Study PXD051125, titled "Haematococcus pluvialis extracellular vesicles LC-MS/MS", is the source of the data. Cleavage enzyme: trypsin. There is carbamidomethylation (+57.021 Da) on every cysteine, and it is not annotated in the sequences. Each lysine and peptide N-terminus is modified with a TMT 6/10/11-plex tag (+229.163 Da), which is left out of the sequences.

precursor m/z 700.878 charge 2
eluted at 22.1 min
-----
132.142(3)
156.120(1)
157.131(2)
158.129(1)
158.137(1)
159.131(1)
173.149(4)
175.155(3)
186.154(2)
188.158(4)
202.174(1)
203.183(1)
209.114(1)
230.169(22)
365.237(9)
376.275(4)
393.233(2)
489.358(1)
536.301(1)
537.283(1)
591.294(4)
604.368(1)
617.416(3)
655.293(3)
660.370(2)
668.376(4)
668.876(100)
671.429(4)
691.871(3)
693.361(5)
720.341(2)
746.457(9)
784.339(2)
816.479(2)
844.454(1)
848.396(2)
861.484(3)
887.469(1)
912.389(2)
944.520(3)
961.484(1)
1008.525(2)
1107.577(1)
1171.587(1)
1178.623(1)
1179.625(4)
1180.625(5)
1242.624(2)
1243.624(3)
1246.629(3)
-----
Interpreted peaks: 376.275 [y1], 489.358 [y2], 617.416 [y3], 746.457 [y4], 861.484 [y5], 1008.525 [y6], 393.233 [b1], 655.293 [b3], 784.339 [b4], 912.389 [b5], 844.454 [y5-NH3], 944.520 [y6-CH4SO], 591.294 [b3-CH4SO], 720.341 [b4-CH4SO], 848.396 [b5-CH4SO], 961.484 [b6-CH4SO], 365.237 [a1], 668.876 [precursor-CH4SO++], 691.871 [precursor-H2O++], 230.169 [cleaved tag]
Candidate: YM(+15.99)DEQLK (99%)
Bonds covered: 6 of 6
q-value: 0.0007
Observed mass: 1399.741 Da
Residues whose order the peaks leave open: none